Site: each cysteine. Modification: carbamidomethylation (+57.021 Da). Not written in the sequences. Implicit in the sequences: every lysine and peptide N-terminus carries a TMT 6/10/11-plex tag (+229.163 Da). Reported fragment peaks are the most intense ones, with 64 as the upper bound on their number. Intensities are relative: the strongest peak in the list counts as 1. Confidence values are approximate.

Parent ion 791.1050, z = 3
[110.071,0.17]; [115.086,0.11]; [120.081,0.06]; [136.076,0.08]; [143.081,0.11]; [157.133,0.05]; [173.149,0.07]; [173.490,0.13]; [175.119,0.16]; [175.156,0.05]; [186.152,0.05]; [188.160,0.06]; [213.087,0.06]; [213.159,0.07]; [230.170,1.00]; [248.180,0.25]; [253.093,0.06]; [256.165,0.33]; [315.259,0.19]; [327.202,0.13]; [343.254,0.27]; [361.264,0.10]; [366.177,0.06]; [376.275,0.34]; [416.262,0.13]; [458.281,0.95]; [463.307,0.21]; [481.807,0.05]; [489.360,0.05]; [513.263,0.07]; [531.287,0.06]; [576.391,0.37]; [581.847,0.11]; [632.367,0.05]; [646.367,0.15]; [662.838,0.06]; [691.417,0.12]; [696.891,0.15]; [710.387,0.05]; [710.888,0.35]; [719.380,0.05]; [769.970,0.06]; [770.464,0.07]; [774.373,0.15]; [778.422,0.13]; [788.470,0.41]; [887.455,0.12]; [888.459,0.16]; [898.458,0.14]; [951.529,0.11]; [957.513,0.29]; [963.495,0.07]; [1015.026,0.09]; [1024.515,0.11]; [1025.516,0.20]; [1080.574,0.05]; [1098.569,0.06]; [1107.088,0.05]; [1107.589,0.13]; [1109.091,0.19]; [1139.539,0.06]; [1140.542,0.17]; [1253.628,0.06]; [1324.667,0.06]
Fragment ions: 120.08 (Imm-F); 136.08 (Imm-Y); 213.09 (internal PD); 230.17 (intact tag); 315.26 (a1); 343.25 (b1); 376.28 (y1); 458.28 (b2); 463.31 (y2); 481.81 (b4 2+); 576.39 (y3); 581.85 (b6 2+); 646.37 (b7 2+); 691.42 (y4); 710.89 (b8 2+); 770.46 (y5-H2O); 788.47 (y5); 898.46 (b11 2+); 951.53 (y6); 957.51 (y12 2+); 1015.03 (y13 2+); 1080.57 (y7)
Rank 1: LN[Deamidated]FKAEEEYPDLSK 0.99
Mods: deamidation on N2; Elemental formula: C100[13C]12H174N19[15N]3O33; Monoisotopic mass: 2370.2927 Da; Mass error: +0.2 ppm; Matched intensity: 55%; Backbone bonds with an ion: 11 of 13; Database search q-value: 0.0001; Organism: Sus scrofa; Neutral mass: 2370.293 Da; Order taken from the database: F3-K4, A5-E6

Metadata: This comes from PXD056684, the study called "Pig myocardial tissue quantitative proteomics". Biological source: Sus scrofa domesticus. Experimental condition: strain: Large White; material: myocardial tissue. The protease here was trypsin. The spectra come from Orbitrap Fusion, and fragmentation was by HCD.